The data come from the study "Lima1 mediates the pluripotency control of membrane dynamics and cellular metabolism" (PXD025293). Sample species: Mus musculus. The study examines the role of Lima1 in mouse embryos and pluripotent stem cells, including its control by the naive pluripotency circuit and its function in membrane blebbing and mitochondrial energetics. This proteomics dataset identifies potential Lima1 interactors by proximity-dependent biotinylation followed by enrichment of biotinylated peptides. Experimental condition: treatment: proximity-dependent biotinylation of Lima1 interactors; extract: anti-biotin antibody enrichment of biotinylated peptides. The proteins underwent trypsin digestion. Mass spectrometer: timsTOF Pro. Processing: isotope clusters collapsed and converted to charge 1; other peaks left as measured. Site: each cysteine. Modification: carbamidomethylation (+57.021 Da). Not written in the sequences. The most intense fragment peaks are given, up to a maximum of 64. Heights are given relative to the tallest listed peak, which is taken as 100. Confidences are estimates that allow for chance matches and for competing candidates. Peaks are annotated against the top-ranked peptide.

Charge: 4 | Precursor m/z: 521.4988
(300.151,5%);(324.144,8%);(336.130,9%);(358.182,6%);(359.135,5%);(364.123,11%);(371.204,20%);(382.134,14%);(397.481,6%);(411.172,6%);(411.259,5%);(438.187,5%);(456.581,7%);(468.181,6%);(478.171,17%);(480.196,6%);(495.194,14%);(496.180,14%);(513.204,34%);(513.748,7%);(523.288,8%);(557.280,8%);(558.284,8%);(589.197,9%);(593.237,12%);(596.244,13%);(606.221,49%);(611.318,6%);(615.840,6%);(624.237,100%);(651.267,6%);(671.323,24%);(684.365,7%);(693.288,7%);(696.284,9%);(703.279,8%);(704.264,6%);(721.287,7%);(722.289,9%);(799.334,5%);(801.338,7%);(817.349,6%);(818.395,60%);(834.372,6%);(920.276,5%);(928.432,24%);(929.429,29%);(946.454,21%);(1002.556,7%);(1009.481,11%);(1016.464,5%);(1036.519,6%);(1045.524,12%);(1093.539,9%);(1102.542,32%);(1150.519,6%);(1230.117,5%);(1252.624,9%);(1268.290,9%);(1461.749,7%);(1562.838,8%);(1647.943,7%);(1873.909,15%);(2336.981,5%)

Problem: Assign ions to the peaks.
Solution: 371.204 -> y3 +HSK, 557.280 -> y4 +W, 671.323 -> y5 +N, 818.395 -> y6 +F, 946.454 -> y7 +Q, 1045.524 -> y8 +V, 1102.542 -> y9 +G, 382.134 -> b3 +EDH, 496.180 -> b4 +N, 624.237 -> b5 +Q, 721.287 -> b6 +P, 834.372 -> b7 +L, 928.432 -> y7-H2O, 929.429 -> y7-NH3, 364.123 -> b3-H2O, 478.171 -> b4-H2O, 606.221 -> b5-H2O, 703.279 -> b6-H2O, 704.264 -> b6-NH3, 817.349 -> b7-NH3, 468.181 -> a4, 596.244 -> a5, 324.144 -> internal WH, 438.187 -> internal NWH, 495.194 -> internal DHNQ

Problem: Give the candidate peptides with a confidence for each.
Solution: EDHNQPLFGVQFNWHSK, confident, 99%

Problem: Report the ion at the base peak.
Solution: For m/z 624.237, the assignment is b5: the first 5 residues (EDHNQ), charge 1+.

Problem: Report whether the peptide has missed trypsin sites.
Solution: Count: 0.

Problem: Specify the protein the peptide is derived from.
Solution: Polycomb protein EED (Eed, Q921E6), residues 90 to 106.

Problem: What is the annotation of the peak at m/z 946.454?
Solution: The ion y7 accounts for m/z 946.454: the last 7 residues (QFNWHSK), charge 1+.